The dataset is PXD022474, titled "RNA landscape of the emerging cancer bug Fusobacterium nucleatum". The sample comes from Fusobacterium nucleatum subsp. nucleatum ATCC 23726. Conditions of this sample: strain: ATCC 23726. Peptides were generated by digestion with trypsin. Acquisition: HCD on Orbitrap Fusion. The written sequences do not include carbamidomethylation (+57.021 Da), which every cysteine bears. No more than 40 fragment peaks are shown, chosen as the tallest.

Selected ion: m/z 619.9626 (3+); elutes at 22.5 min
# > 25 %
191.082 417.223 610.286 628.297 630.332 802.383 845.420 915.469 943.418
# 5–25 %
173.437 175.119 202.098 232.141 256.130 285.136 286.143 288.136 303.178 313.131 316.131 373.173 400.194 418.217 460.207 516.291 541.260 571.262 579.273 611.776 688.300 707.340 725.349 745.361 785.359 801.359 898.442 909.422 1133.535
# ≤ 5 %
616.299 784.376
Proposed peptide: KEDPASPW(diox)LGDNVNAGR (0.90)
Mods: dioxidation on W8; Calculated mass: 1856.8653 Da; Matched intensity: 72%; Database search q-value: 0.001; Taxon: Fusobacterium nucleatum
Fragment assignments: y1 175.119, y2 232.141, int(PAS) 256.130, int(LGD) 286.143, int(PW(diox)-CO) 288.136, y3 303.178, int(PW(diox)) 316.131, b3 373.173, y4-NH3 400.194, y4 417.223, y5 516.291, b5 541.260, b6-H2O 610.286, b6 628.297, y6 630.332, b7-H2O 707.340, b7 725.349, y7 745.361, y8-H2O 784.376, y8-NH3 785.359, y8 802.383, y9-NH3 898.442, y9 915.469, b8 943.418, y10 1133.535